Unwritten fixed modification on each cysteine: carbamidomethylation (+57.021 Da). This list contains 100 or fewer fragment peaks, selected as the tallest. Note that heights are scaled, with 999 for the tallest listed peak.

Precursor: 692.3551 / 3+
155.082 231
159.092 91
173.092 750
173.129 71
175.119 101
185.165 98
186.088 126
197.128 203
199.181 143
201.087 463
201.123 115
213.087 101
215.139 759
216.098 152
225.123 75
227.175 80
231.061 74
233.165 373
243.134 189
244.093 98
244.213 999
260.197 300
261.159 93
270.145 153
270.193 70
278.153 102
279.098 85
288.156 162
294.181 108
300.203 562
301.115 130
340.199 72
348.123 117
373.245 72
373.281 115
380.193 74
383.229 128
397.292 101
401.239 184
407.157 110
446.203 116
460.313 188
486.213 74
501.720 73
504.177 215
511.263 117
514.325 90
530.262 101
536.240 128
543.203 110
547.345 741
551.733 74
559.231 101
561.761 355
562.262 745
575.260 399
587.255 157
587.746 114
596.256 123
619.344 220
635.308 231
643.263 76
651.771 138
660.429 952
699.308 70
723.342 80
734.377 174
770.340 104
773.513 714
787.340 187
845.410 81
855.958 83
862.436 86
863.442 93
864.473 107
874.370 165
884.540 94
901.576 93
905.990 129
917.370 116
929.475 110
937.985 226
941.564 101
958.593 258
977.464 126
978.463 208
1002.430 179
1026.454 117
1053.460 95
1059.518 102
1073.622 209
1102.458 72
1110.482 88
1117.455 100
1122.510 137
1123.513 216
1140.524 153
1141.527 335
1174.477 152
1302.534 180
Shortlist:
1. AEM(+15.99)ARPDSQDGQLISSLIK 0.99
Modified residues: oxidation on M3
Calculated monoisotopic mass: 2074.0365 Da
Precursor error: +3.4 ppm
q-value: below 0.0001
Measured neutral mass: 2074.043 Da
Annotation: a(2) at 173.092, b(2) at 201.087, y(2) at 260.197, internal ISS-H2O at 270.145, internal ISS at 288.156, internal QDG at 301.115, b(3) at 348.123, y(3) at 373.281, internal LISS at 401.239, y(4) at 460.313, b(9)^2+ at 501.720, b(5)-CH4SO at 511.263, internal PDSQD at 543.203, y(5) at 547.345, b(10)^2+ at 559.231, b(5) at 575.260, b(11)^2+ at 587.746, b(12)-NH3^2+ at 643.263, b(12)^2+ at 651.771, y(6) at 660.429, b(13)-H2O^2+ at 699.308, b(7)-CH4SO at 723.342, y(7) at 773.513, b(7) at 787.340, y(16)-NH3^2+ at 855.958, y(16)^2+ at 864.473, b(8) at 874.370, y(8)-NH3 at 884.540, y(8) at 901.576, y(17)-CH4SO^2+ at 905.990, y(17)-NH3^2+ at 929.475, y(17)^2+ at 937.985, y(9)-NH3 at 941.564, y(9) at 958.593, b(9) at 1002.430, b(10)-CH4SO at 1053.460, y(10) at 1073.622, b(11)-CH4SO at 1110.482, b(10) at 1117.455, b(11) at 1174.477, b(12) at 1302.534
Probable co-eluting peptide: EIYDQVVEEMK, charge 2, m/z 691.83; its peaks: b(2) at 243.134, y(2) at 278.153, y(4) at 536.240, y(5) at 635.308, y(6) at 734.377, y(7) at 862.436, y(8) at 977.464, y(9) at 1140.524

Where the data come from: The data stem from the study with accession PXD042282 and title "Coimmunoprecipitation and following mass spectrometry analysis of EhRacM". Sample origin: Entamoeba histolytica HM-1:IMSS. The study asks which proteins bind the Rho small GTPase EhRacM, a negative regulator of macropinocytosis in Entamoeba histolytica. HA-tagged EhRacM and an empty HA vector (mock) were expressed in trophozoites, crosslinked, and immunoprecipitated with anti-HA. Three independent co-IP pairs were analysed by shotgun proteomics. Recorded for this sample: strain: HM-1:IMSS; material: trophozoites; genotype: empty vector (pEhEx-HA mock); treatment: DSP crosslinking; medium: BIS medium; extract: anti-HA co-immunoprecipitation eluate. The protein sample was treated with trypsin for digestion. Spectra from Orbitrap Fusion Lumos.